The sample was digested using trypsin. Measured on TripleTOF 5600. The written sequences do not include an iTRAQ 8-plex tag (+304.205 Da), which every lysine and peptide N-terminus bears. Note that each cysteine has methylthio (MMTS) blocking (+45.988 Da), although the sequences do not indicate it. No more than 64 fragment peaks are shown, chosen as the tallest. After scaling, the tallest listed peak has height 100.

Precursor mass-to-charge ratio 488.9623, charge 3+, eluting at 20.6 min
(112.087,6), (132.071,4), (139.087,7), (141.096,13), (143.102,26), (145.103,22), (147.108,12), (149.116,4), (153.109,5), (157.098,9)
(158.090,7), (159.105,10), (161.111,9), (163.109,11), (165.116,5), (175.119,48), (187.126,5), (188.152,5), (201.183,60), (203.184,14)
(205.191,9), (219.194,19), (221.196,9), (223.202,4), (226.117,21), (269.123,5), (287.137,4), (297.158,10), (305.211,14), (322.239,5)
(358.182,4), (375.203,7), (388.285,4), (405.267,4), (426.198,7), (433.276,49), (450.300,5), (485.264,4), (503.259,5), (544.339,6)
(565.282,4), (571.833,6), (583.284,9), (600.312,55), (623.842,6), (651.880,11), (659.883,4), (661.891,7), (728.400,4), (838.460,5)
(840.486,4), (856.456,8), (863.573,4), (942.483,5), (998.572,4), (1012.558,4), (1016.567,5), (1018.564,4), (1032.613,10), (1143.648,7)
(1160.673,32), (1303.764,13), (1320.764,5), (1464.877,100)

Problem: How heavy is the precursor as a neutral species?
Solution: The value is 1463.865 Da, the product of (m/z − 1.00728) and 3.

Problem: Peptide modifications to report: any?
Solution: No modification to report.

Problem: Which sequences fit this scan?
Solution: {"QKPQAER": 0.99}

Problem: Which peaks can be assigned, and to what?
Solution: [(112.09, "imm(R-NH3)"), (158.09, "y1-NH3"), (175.12, "y1"), (287.14, "y2-NH3"), (297.16, "PQA internal"), (305.21, "cleaved tag"), (375.20, "y3"), (426.20, "PQAE internal"), (433.28, "b1"), (503.26, "y4"), (583.28, "y5-NH3"), (600.31, "y5"), (1032.61, "y6"), (1464.88, "parent")]

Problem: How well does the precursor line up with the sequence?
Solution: Computed m/z 488.9629, giving -1.3 ppm error.

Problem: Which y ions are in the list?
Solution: y1, y3, y4, y5 and y6.

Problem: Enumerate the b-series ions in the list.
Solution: b1.